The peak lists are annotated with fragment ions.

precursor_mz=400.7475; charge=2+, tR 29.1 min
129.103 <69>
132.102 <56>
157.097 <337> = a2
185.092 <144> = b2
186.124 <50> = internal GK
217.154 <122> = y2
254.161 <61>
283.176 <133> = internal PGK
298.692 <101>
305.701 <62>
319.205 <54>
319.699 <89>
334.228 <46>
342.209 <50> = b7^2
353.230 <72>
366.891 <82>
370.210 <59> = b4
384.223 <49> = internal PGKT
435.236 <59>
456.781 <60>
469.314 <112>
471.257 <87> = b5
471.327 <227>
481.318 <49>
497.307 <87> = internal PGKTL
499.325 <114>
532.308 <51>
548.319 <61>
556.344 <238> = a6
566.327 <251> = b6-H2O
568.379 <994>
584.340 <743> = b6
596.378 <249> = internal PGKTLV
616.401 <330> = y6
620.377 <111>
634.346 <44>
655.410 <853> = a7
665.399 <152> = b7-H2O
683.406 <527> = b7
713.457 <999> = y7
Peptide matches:
1. SPGKTLVV | 0.99
Chemical formula: C36H65N9O11
Intensity explained: 68%
Cleavages seen: 6 of 7
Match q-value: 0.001
Organism: Homo sapiens

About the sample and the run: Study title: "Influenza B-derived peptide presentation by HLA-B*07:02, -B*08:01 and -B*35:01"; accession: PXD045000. The sample comes from Homo sapiens. No protease was used to prepare these peptides. Instrument used: Q Exactive.